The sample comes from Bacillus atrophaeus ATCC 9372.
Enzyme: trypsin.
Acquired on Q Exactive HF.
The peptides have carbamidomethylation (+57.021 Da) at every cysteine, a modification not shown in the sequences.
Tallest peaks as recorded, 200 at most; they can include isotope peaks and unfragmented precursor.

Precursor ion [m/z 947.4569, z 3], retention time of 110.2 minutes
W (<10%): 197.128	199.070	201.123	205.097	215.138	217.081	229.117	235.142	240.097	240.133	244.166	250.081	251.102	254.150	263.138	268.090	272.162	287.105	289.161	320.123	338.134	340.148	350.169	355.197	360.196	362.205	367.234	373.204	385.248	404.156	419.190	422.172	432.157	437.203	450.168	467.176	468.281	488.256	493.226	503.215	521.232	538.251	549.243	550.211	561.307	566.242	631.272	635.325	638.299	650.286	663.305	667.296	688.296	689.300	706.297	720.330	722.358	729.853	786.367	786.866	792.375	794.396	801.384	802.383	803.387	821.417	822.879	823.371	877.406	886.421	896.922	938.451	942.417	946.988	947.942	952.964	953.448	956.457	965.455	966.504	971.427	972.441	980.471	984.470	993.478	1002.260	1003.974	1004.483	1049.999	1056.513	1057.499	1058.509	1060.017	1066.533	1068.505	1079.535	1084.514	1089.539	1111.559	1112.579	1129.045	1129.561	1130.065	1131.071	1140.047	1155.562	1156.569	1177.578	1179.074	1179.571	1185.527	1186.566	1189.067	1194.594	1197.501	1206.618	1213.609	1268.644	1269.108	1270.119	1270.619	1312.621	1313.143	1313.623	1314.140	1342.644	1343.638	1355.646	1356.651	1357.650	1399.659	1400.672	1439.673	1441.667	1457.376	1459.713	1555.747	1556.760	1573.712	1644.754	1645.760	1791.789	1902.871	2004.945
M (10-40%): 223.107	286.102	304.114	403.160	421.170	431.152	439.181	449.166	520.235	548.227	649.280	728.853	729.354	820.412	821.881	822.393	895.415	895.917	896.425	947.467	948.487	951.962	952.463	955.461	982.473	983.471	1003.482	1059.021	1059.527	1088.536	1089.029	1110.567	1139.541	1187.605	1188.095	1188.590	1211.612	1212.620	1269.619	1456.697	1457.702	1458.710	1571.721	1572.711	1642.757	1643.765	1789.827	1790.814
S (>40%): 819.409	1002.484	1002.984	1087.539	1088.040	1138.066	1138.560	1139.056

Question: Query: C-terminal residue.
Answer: Glycine, written G.

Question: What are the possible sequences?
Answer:
* ESSYVTGITLFADGGMTKYPSFQAGRG | firm, 99%

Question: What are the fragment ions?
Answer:
m/z 289.161: y3
m/z 360.196: y4
m/z 488.256: y5
m/z 635.325: y6
m/z 722.358: y7
m/z 819.409: y8
m/z 982.473: y9
m/z 1110.567: y10
m/z 1211.612: y11
m/z 1342.644: y12
m/z 1399.659: y13
m/z 1456.697: y14
m/z 728.853: y14 2+
m/z 1571.721: y15
m/z 786.367: y15 2+
m/z 1642.757: y16
m/z 821.881: y16 2+
m/z 1789.827: y17
m/z 895.415: y17 2+
m/z 951.962: y18 2+
m/z 1002.484: y19 2+
m/z 1059.021: y20 2+
m/z 1087.539: y21 2+
m/z 1138.066: y22 2+
m/z 1187.605: y23 2+
m/z 1269.108: y24 2+
m/z 1312.621: y25 2+
m/z 217.081: b2
m/z 304.114: b3
m/z 467.176: b4
m/z 566.242: b5
m/z 667.296: b6
m/z 938.451: b9
m/z 1269.619: b12
m/z 1441.667: b14
m/z 801.384: y8-H2O
m/z 802.383: y8-NH3
m/z 965.455: y9-NH3
m/z 1194.594: y11-NH3
m/z 663.305: y12-NH3 2+
m/z 1439.673: y14-NH3
m/z 720.330: y14-NH3 2+
m/z 886.421: y17-H2O 2+
m/z 993.478: y19-H2O 2+
m/z 1129.045: y22-H2O 2+
m/z 1129.561: y22-NH3 2+
m/z 1179.074: y23-NH3 2+
m/z 199.070: b2-H2O
m/z 286.102: b3-H2O
m/z 449.166: b4-H2O
m/z 548.227: b5-H2O
m/z 649.280: b6-H2O
m/z 706.297: b7-H2O
m/z 2004.945: b19-NH3
m/z 439.181: a4
m/z 538.251: a5
m/z 197.128: int. IT-H2O
m/z 201.123: int. VT
m/z 215.138: int. IT
m/z 223.107: int. SY-CO
m/z 235.142: int. YV-CO
m/z 251.102: int. SY
m/z 254.150: int. TGI-H2O
m/z 263.138: int. YV
m/z 272.162: int. TGI
m/z 320.123: int. SSY-H2O
m/z 338.134: int. SSY
m/z 350.169: int. SYV
m/z 362.205: int. TLF
m/z 373.204: int. TGIT
m/z 437.203: int. SSYV
m/z 287.105: b3-H2O isotope
m/z 450.168: b4-H2O isotope
m/z 650.286: b6-H2O isotope
m/z 729.354: y14 2+ isotope
m/z 729.853: y14 2+ 2nd isotope
m/z 786.866: y15 2+ isotope
m/z 803.387: y8-NH3 isotope
m/z 820.412: y8 isotope
m/z 821.417: y8 2nd isotope
m/z 895.917: y17 2+ isotope
m/z 896.425: y17 2+ 2nd isotope
m/z 896.922: y17 2+ 3rd isotope
m/z 952.463: y18 2+ isotope
m/z 952.964: y18 2+ 2nd isotope
m/z 983.471: y9 isotope
m/z 984.470: y9 2nd isotope
m/z 1002.984: y19 2+ isotope
m/z 1003.482: y19 2+ 2nd isotope
m/z 1059.527: y20 2+ isotope
m/z 1088.040: y21 2+ isotope
m/z 1088.536: y21 2+ 2nd isotope
m/z 1089.029: y21 2+ 3rd isotope
m/z 1130.065: y22-NH3 2+ isotope
m/z 1138.560: y22 2+ isotope
m/z 1139.056: y22 2+ 2nd isotope
m/z 1179.571: y23-NH3 2+ isotope
m/z 1212.620: y11 isotope
m/z 1270.619: b12 isotope
m/z 1343.638: y12 isotope
m/z 1400.672: y13 isotope
m/z 1457.702: y14 isotope
m/z 1458.710: y14 2nd isotope
m/z 1459.713: y14 3rd isotope
m/z 1572.711: y15 isotope
m/z 1573.712: y15 2nd isotope
m/z 1643.765: y16 isotope
m/z 1644.754: y16 2nd isotope
m/z 1645.760: y16 3rd isotope